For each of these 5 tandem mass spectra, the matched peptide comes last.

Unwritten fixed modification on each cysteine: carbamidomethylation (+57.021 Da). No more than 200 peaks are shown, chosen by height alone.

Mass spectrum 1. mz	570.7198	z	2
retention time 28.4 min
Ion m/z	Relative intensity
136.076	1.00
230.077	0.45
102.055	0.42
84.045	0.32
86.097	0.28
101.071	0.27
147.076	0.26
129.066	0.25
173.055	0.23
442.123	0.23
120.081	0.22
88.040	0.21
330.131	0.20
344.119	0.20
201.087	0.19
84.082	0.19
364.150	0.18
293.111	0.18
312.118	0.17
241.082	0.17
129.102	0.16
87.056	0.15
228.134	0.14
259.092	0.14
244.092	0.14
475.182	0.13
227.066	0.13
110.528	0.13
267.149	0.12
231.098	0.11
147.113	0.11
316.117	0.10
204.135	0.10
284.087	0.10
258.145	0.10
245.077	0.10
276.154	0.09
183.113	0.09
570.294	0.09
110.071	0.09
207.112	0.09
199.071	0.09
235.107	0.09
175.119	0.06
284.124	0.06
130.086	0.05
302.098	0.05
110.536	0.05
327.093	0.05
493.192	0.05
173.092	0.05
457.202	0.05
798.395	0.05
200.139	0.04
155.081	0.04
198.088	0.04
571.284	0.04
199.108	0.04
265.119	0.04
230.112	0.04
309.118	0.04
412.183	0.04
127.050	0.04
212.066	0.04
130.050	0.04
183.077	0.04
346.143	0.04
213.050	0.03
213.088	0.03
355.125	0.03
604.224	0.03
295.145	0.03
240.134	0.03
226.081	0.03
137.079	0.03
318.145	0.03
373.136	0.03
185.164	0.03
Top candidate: EEAYEAEDGAG
Probability: 90%
Backbone bonds with an ion: 4 of 10 | Observed mass: 1139.425 Da | Stretches of unproven order: E5-G9, A10-G11
Identified fragments: 84.045 Imm-E-H2O, 88.040 Imm-D, 102.055 a1, 129.066 y2-H2O, 136.076 Imm-Y, 137.079 Imm-Y iso1, 147.076 y2, 231.098 a2, 241.082 b2-H2O, 244.092 DGA internal, 259.092 b2, 284.087 EDG-H2O internal, 302.098 EDG internal, 312.118 b3-H2O, 316.117 AED internal, 330.131 b3, 346.143 EAY-H2O internal, 364.150 EAY internal, 373.136 AEDG internal, 475.182 b4-H2O, 493.192 b4, 604.224 b5-H2O

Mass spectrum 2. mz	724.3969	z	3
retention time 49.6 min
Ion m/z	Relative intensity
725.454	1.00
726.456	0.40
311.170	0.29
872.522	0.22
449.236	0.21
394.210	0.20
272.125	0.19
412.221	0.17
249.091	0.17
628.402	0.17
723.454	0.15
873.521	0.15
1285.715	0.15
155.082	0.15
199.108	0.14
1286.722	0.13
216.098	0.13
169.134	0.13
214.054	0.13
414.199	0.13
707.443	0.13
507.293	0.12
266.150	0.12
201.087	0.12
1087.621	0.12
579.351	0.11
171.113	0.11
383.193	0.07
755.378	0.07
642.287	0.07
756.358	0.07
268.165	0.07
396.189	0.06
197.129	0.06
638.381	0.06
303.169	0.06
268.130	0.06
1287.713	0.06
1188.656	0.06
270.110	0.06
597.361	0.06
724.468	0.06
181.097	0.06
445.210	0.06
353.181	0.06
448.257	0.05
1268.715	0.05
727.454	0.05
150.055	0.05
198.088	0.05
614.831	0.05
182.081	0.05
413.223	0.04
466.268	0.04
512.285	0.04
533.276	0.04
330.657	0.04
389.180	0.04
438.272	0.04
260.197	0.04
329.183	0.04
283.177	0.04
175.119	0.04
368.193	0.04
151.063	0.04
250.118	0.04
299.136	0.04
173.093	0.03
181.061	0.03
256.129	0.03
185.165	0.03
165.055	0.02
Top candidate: TM[+15.9949]PVNTIIPTSQFPPASILK
Probability: 90%
Backbone bonds with an ion: 8 of 19 | Observed mass: 2170.169 Da | Stretches of unproven order: T1-M2, P3-V4, N5-I8, S11-Q12, F13-P14, P15-I18, L19-K20
Identified fragments: 249.091 b2, 256.129 PAS internal, 260.197 y2, 266.150 PPA internal, 311.170 PVN internal, 329.183 NTI internal, 353.181 PPAS internal, 412.221 PVNT internal, 413.223 PVNT internal iso1, 414.199 PTSQ internal, 445.210 b4, 466.268 PPASI internal, 579.351 PPASIL internal, 628.402 y6, 642.287 b6-H2O, 707.443 y7-H2O, 755.378 b7-H2O, 756.358 b7-NH3, 872.522 y8, 873.521 y8 iso1, 1087.621 y10, 1188.656 y11, 1285.715 y12, 1286.722 y12 iso1

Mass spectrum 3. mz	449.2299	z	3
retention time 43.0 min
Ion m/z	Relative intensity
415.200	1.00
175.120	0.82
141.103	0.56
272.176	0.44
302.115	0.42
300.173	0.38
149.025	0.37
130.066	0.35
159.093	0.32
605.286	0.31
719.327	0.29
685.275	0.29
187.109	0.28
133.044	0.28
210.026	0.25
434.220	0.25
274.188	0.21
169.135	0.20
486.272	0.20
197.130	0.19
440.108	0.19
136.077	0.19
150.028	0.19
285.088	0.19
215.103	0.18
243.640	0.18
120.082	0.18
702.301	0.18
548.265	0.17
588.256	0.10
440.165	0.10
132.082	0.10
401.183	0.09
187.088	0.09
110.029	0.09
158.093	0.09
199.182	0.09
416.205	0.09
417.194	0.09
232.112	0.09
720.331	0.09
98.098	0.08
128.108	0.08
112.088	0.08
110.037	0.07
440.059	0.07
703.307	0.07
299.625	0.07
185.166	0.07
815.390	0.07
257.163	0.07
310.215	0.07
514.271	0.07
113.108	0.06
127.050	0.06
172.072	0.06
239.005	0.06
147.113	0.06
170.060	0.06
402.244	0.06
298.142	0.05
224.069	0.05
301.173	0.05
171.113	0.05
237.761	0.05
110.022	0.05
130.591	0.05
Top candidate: LWDVLNGNCVR
Probability: 99%
Backbone bonds with an ion: 9 of 10 | Observed mass: 1344.668 Da | Stretches of unproven order: L1-W2
Identified fragments: 112.088 Imm-R-NH3, 133.044 Imm-C(cam), 158.093 y1-NH3, 159.093 Imm-W, 172.072 NG internal, 175.120 y1, 187.109 DV-CO internal, 215.103 DV internal, 257.163 y2-NH3, 272.176 a2, 274.188 y2, 300.173 b2, 301.173 b2 iso1, 302.115 WD internal, 401.183 WDV internal, 415.200 b3, 416.205 b3 iso1, 417.194 y3-NH3, 434.220 y3, 486.272 a4, 514.271 b4, 548.265 y4, 588.256 y5-NH3, 605.286 y5, 702.301 y6-NH3, 703.307 y6-NH3 iso1, 719.327 y6, 720.331 y6 iso1, 815.390 y7-NH3

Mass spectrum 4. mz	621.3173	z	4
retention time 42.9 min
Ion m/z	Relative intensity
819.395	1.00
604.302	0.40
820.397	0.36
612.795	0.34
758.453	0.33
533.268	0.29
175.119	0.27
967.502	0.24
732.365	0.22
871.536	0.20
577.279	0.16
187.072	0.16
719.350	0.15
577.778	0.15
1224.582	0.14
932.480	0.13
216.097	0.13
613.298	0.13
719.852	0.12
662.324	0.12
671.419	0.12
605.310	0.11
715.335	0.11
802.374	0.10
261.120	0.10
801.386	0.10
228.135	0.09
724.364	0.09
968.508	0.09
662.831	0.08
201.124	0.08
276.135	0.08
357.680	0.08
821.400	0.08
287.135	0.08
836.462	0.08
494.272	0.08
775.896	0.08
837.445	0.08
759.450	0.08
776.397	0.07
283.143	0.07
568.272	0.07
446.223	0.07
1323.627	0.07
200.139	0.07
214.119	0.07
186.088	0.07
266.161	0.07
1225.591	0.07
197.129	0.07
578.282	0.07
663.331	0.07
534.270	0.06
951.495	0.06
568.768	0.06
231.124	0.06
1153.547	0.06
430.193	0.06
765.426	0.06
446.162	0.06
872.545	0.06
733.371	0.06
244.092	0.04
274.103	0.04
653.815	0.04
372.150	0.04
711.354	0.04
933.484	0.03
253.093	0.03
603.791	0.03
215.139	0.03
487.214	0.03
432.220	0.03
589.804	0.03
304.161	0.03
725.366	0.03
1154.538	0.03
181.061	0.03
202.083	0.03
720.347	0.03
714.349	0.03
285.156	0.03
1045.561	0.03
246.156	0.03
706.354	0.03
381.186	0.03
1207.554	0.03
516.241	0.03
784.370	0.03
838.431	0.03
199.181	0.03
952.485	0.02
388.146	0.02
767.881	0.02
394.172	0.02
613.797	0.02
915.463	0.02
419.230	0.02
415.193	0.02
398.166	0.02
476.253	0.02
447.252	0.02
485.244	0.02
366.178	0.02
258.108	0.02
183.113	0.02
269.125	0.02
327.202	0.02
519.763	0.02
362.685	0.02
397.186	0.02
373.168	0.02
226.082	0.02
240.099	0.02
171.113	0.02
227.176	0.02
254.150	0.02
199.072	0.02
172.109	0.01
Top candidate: KHDITELNSDAVNLISQATQER
Probability: 99%
Backbone bonds with an ion: 19 of 21 | Observed mass: 2481.240 Da | Stretches of unproven order: K1-H2, T5-E6
Identified fragments: 171.113 AV internal, 175.119 y1, 183.113 IS-H2O internal, 187.072 DA internal, 197.129 IT-H2O internal, 199.181 LI-CO internal, 200.139 LN-CO internal, 201.124 IS internal, 202.083 NS internal, 214.119 VN internal, 215.139 IT internal, 216.097 SQ internal, 227.176 LI internal, 228.135 LN internal, 240.099 QE-H2O internal, 253.093 HD internal, 258.108 QE internal, 266.161 b2, 274.103 SDA internal, 285.156 AVN internal, 287.135 y2-NH3, 304.161 y2, 327.202 VNL internal, 357.680 y6-H2O²⁺, 362.685 b6²⁺, 366.178 HDI internal, 373.168 SDAV internal, 381.186 b3, 388.146 NSDA internal, 415.193 y3-NH3, 419.230 b7²⁺, 430.193 LNSD internal, 432.220 y3, 476.253 b8²⁺, 494.272 b4, 516.241 y4-NH3, 519.763 b9²⁺, 533.268 y4, 534.270 y4 iso1, 568.272 b10-H2O²⁺, 577.279 b10²⁺, 577.778 b10²⁺ iso1, 578.282 b10²⁺ iso2, 603.791 b11-H2O²⁺, 604.302 y5, 605.310 y5 iso1, 612.795 b11²⁺, 613.298 b11²⁺ iso1, 613.797 b11²⁺ iso2, 653.815 b12-NH3²⁺, 662.324 b12²⁺, 662.831 b12²⁺ iso1, 663.331 b12²⁺ iso2, 706.354 b6-H2O, 714.349 y6-H2O, 715.335 y6-NH3, 719.350 b13²⁺, 719.852 b13²⁺ iso1, 720.347 b13²⁺ iso2, 724.364 b6, 725.366 b6 iso1, 732.365 y6, 733.371 y6 iso1, 775.896 b14²⁺, 776.397 b14²⁺ iso1, 801.386 y7-H2O, 802.374 y7-NH3, 819.395 y7, 820.397 y7 iso1, 821.400 y7 iso2, 837.445 b7, 915.463 y8-NH3, 932.480 y8, 933.484 y8 iso1, 951.495 b8, 1045.561 y9, 1153.547 b10, 1207.554 b11-NH3, 1224.582 b11, 1225.591 b11 iso1

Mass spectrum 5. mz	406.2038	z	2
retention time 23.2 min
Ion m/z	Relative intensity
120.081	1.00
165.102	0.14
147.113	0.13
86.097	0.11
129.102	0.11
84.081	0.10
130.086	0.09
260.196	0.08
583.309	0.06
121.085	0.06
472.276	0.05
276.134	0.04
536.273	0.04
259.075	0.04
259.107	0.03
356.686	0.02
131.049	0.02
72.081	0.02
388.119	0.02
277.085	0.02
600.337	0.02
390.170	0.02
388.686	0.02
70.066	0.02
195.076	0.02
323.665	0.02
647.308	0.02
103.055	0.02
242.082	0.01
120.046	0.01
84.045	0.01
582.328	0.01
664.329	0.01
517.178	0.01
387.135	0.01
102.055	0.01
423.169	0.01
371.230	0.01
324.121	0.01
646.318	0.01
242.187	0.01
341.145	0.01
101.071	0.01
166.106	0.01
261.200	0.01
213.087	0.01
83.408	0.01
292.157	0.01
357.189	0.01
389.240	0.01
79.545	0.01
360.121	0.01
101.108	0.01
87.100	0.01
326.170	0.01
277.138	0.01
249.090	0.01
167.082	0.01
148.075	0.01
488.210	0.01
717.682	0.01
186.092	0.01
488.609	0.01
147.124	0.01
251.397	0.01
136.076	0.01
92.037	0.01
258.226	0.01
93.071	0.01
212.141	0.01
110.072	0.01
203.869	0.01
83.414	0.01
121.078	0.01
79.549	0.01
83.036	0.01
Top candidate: KM[+15.9949]SSSGAK
Probability: 90%
Backbone bonds with an ion: 2 of 7 | Observed mass: 810.393 Da | Stretches of unproven order: K1-M2, S3-A7
Identified fragments: 84.081 Imm-K-NH3, 101.108 a1, 129.102 y1-H2O, 130.086 y1-NH3, 147.113 y1, 212.141 b2-CH4SO, 259.107 b2-NH3, 276.134 b2, 277.138 b2 iso1, 536.273 y6

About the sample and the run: organism=Homo sapiens. GFP immunoprecipitation (µMACS), SDS-PAGE, in-gel reduction, alkylation and trypsin digestion, C18 tip cleanup; EASY-nLC1000 with 50 cm C18 EASY-Spray column, 50 min gradient; Q Exactive, data-dependent Top10. Protease for the digest: trypsin. The instrument in this experiment was Q Exactive; ions were fragmented by HCD.